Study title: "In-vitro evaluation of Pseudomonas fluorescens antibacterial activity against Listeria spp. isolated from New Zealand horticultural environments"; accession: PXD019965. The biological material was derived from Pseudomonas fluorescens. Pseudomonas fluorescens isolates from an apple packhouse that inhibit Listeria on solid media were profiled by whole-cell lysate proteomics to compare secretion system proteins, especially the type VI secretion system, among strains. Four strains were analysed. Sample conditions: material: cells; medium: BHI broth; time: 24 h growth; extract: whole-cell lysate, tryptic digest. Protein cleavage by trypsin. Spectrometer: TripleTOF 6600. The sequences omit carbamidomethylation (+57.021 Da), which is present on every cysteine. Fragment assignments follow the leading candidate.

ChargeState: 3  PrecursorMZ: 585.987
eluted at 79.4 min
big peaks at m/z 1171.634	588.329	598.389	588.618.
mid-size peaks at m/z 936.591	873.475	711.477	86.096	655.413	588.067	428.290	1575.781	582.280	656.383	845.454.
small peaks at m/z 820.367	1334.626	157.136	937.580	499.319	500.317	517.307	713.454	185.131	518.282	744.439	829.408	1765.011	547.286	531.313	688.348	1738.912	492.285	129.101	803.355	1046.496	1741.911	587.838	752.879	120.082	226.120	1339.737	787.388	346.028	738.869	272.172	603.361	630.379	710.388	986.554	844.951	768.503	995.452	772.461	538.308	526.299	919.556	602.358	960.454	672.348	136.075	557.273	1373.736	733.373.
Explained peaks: 598.389 y6, 936.591 y9, 711.477 y7, 86.096 Imm-L/I, 428.290 y4, 820.367 b8, 157.136 a2, 499.319 y5, 517.307 y10-NH3²⁺, 185.131 b2, 129.101 y1-H2O, 803.355 b8-NH3, 919.556 y9-NH3, 557.273 b6-H2O
What it could be: {"LAASMTMNPQLVAPIAK": 0.90}
Modified residues: none | Molecular formula: C77H134N20O22S2 | Calculated monoisotopic mass: 1754.9423 Da | Matched intensity: 28% | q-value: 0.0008 | Neutral mass: 1754.939 Da